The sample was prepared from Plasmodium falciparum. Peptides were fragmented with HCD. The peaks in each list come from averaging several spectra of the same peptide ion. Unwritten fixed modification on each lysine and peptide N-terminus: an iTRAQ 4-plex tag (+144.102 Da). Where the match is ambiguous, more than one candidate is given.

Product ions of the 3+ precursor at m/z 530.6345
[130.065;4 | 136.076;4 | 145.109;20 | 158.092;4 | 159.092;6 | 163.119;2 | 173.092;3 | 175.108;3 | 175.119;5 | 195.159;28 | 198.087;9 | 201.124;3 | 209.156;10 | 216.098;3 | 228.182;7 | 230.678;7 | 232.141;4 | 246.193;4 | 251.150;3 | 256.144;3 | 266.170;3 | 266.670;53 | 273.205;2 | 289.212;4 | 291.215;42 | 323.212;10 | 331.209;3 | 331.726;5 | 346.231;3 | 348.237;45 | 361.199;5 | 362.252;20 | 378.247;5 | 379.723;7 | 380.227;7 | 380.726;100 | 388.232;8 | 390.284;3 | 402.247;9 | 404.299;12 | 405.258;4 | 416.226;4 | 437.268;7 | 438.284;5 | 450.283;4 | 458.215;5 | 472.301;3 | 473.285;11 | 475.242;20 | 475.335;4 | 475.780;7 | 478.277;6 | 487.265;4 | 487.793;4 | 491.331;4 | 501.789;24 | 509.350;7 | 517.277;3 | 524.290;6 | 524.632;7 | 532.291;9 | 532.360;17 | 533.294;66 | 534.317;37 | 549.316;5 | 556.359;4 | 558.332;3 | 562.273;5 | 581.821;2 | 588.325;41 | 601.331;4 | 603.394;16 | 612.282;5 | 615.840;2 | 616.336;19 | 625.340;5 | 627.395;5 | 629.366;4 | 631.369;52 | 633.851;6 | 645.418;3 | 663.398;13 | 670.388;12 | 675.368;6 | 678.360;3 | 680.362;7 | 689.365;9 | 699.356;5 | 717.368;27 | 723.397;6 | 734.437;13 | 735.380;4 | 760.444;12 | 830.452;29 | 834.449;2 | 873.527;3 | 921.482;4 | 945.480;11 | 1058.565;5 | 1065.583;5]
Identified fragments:
  380.73 b(4)++
  266.67 b(2)++
  588.33 y(4)
  830.45 y(6)
  717.37 y(5)
  501.79 b(6)++
  145.11 tag ion
  475.24 y(3)
  760.44 b(4)
  945.48 y(7)
  323.21 b(3)++
  209.16 b(1)++
  524.63 prec-H2O+++
  437.27 b(5)++
  159.09 imm(W)
  458.22 y(3)-NH3
  175.12 y(1)
  361.20 y(2)
  1058.57 y(8)
  699.36 y(5)-H2O
  158.09 y(1)-NH3
  645.42 b(3)
  873.53 b(5)
  558.33 b(7)++
ID: KDIDLEINWR [secure, 99%]
Modifications: only the fixed ones
Chemical formula: C66[13C]6H116N18[15N]2O20
Calculated mass: 1588.8817 Da
Matched intensity: 38%
Taxon: Plasmodium falciparum